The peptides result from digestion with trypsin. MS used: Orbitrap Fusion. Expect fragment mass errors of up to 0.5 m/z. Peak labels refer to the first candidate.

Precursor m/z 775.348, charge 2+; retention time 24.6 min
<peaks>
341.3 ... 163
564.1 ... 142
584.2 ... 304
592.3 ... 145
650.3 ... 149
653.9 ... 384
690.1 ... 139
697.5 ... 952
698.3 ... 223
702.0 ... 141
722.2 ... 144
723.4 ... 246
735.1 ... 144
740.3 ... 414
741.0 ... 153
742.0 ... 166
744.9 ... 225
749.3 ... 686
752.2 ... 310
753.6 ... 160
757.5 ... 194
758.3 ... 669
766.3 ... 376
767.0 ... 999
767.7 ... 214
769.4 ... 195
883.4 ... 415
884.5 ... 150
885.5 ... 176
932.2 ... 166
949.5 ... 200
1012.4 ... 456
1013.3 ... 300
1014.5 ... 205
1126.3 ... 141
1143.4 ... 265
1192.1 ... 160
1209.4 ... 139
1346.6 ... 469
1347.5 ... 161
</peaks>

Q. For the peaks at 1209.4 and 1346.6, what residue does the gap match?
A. The gap comes to 137.2. The residue that fits is histidine (H), residue mass 137.1.

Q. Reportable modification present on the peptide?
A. No, none.

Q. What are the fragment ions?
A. y12^2 = 697.5, b12 = 1346.6, y9 = 1012.4, y8 = 883.4, y11^2 = 653.9, p-H2O^2 = 766.3, y5 = 584.2, y9+i = 1013.3, y10 = 1143.4, y7 = 769.4, y3 = 341.3, b12+i = 1347.5, y8+i = 884.5, b11 = 1209.4

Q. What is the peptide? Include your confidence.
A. GVSYMENNAGWHGK (prob. 0.99)

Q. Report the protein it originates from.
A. Transketolase (B2M23_06030, A0AAC9W1Y0), residues 240 to 253; the same sequence is also encoded elsewhere (other genes: 1).